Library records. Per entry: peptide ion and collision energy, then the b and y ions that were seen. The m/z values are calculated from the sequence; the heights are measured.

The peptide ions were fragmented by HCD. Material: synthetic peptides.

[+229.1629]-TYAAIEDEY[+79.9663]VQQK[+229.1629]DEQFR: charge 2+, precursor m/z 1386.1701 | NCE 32
* 175.12;250 <y1>
* 322.19;130 <y2>
* 331.22;390 <b1>
* 450.25;260 <y3>
* 494.28;390 <b2>
* 565.32;490 <b3>
* 579.29;1000 <y4>
* 636.36;790 <b4>
* 694.32;170 <y5>
* 749.44;510 <b5>
* 878.48;400 <b6>
* 889.92;110 <y11^2>
* 993.51;780 <b7>
* 1051.57;90 <y6>
* 1104.01;80 <y15^2>
* 1122.55;150 <b8>
* 1179.63;120 <y7>
* 1221.06;130 <y17^2>
* 1299.11;120 <b17^2>
* 1365.58;110 <b9>
* 1406.76;80 <y9>
* 1649.79;100 <y10>
* 1778.83;120 <y11>

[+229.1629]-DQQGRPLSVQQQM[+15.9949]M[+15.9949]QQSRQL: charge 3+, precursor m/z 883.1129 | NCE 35
* 345.20;857 <b1>
* 407.72;571 <b5^2>
* 473.26;143 <b2>
* 503.29;143 <y4>
* 556.31;143 <b8^2>
* 601.31;143 <b3>
* 605.84;286 <b9^2>
* 631.35;143 <y5>
* 669.87;714 <b10^2>
* 733.90;714 <b11^2>
* 759.41;286 <y6>
* 797.93;1000 <b12^2>
* 871.45;143 <b13^2>

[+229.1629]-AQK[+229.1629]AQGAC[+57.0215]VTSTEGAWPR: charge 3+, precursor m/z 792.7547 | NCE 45
* 175.12;1000 <y1>
* 272.17;873 <y2>
* 301.21;732 <b1>
* 393.77;324 <b3^2>
* 429.27;704 <b2>
* 458.25;141 <y3>
* 493.31;507 <b5^2>
* 521.82;591 <b6^2>
* 529.29;85 <y4>
* 557.34;634 <b7^2>
* 586.31;972 <y5>
* 637.36;944 <b8^2>
* 686.89;352 <b9^2>
* 715.35;99 <y6>
* 737.42;155 <b10^2>
* 780.93;70 <b11^2>
* 786.52;155 <b3>
* 816.40;183 <y7>
* 857.56;141 <b4>
* 903.43;310 <y8>
* 924.49;70 <b14^2>
* 1004.48;366 <y9>
* 1042.64;127 <b6>
* 1103.55;141 <y10>
* 1113.68;70 <b7>
* 1263.58;141 <y11>
* 1334.62;70 <y12>
* 1391.64;197 <y13>
* 1519.70;85 <y14>
* 1590.73;85 <y15>

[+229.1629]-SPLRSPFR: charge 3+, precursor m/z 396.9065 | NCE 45
* 175.12;530 <y1>
* 210.12;40 <y3^2>
* 317.20;1000 <b1>
* 322.19;120 <y2>
* 331.69;10 <y5^2>
* 342.22;190 <b4^2>
* 385.74;40 <b5^2>
* 388.23;10 <y6^2>
* 414.26;30 <b2>
* 419.24;190 <y3>
* 436.76;30 <y7^2>
* 506.27;190 <y4>
* 527.34;100 <b3>

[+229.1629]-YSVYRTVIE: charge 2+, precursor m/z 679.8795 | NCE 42
* 148.06;110 <y1>
* 261.14;160 <y2>
* 393.23;250 <b1>
* 449.75;300 <b5^2>
* 461.26;30 <y4>
* 480.27;530 <b2>
* 500.28;210 <b6^2>
* 549.81;160 <b7^2>
* 579.33;1000 <b3>
* 606.35;50 <b8^2>
* 617.36;80 <y5>
* 742.40;460 <b4>
* 780.43;120 <y6>
* 879.49;80 <y7>
* 966.53;350 <y8>

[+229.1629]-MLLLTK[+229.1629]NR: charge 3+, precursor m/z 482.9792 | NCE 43
* 175.12;500 <y1>
* 289.16;90 <y2>
* 323.71;20 <y3^2>
* 361.21;640 <b1>
* 374.24;50 <y4^2>
* 430.78;60 <y5^2>
* 474.29;1000 <b2>
* 487.32;120 <y6^2>
* 543.86;220 <y7^2>
* 579.89;70 <b6^2>
* 587.38;680 <b3>
* 646.42;330 <y3>
* 700.46;140 <b4>
* 747.47;90 <y4>
* 801.51;70 <b5>
* 860.55;100 <y5>
* 973.64;70 <y6>
* 1086.72;30 <y7>

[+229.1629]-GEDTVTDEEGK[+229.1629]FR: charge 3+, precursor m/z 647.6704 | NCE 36
* 175.12;260 <y1>
* 287.19;50 <b1>
* 322.19;50 <y2>
* 340.23;20 <y3^2>
* 368.74;460 <y4^2>
* 416.23;100 <b2>
* 433.26;330 <y5^2>
* 497.78;1000 <y6^2>
* 531.26;410 <b3>
* 555.29;40 <y7^2>
* 605.82;60 <y8^2>
* 632.31;270 <b4>
* 655.35;50 <y9^2>
* 705.87;190 <y10^2>
* 731.38;120 <b5>
* 736.47;40 <y4>
* 763.39;40 <y11^2>
* 810.41;50 <b11^2>
* 827.91;20 <y12^2>
* 832.42;30 <b6>
* 865.51;20 <y5>
* 883.95;100 <b12^2>
* 947.45;200 <b7>
* 994.55;30 <y6>
* 1076.49;30 <b8>
* 1109.58;20 <y7>
* 1210.63;30 <y8>

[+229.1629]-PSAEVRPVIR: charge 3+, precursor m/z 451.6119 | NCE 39
* 175.12;690 <y1>
* 242.67;90 <y4^2>
* 288.20;80 <y2>
* 320.72;20 <y5^2>
* 370.25;1000 <y6^2>
* 387.27;50 <y3>
* 414.26;160 <b2>
* 434.77;20 <y7^2>
* 435.26;170 <b6^2>
* 470.29;100 <y8^2>
* 483.78;50 <b7^2>
* 484.32;690 <y4>
* 485.29;300 <b3>
* 513.81;50 <y9^2>
* 533.32;220 <b8^2>
* 589.86;120 <b9^2>
* 614.33;610 <b4>
* 713.40;50 <b5>
* 966.56;20 <b7>
* 1026.61;20 <y9>